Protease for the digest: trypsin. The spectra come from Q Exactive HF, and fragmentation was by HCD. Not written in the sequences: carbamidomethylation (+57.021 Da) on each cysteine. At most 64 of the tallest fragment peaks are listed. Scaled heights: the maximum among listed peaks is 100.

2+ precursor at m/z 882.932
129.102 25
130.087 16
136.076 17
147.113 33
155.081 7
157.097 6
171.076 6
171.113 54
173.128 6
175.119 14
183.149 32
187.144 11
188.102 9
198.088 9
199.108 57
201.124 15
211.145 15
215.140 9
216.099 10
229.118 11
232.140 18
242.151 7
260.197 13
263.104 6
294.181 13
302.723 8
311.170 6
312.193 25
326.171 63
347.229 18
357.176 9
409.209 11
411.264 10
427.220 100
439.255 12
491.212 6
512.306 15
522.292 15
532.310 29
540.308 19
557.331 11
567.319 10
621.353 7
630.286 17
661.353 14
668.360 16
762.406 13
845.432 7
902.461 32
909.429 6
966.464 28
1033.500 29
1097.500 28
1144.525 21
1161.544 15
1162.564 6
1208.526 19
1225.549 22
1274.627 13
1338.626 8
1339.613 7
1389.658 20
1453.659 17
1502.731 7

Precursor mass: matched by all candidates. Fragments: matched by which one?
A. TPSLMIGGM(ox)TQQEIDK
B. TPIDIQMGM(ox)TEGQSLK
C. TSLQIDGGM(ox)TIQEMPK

B
The b and y ions that match come to 2 for A, 17 for B and 1 for C.

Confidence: high
Assignments: y1-H2O (129.102), y1-NH3 (130.087), y1 (147.113), a2 (171.113), int. SL-CO (173.128), int. PI-CO (183.149), int. QS-CO (188.102), int. QS-H2O (198.088), b2 (199.108), int. SL (201.124), int. PI (211.145), int. QS (216.099), int. ID (229.118), int. IQ (242.151), y2 (260.197), b3-H2O (294.181), b3 (312.193), int. PID (326.171), y3 (347.229), int. DIQ (357.176), b4-H2O (409.209), b4 (427.220), int. PIDI (439.255), a5 (512.306), b5-H2O (522.292), y5 (532.310), b5 (540.308), int. PIDIQ (567.319), y6 (661.353), b6 (668.360), y7 (762.406), y9-CH4SO (902.461), y8 (909.429), y9 (966.464), y10-CH4SO (1033.500), y10 (1097.500), y11-NH3 (1208.526), y11 (1225.549), y12 (1338.626), y13 (1453.659)